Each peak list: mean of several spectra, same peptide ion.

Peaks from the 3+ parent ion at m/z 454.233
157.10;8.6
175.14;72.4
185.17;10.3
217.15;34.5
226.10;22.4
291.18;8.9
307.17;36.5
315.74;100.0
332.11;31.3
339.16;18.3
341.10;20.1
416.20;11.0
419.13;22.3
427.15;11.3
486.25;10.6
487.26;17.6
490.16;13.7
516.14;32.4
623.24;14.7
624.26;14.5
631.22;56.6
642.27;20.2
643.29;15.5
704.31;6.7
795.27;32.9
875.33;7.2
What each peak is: {"y1-H2O": 157.10, "y1": 175.14, "y5 2+": 315.74, "b3": 339.16, "b4": 486.25, "y4-NH3": 516.14, "b6-H2O": 642.27, "y8": 875.33}
Sequence: KLPFSSAPQDDR, high, 90%
Share of listed intensity explained: 41%
Stretches of unproven order: K1-P3, S5-A7, P8-D11

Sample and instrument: Species sampled: Zea mays. Fragmentation by HCD. The fragment scans are low resolution (about ±0.5 m/z).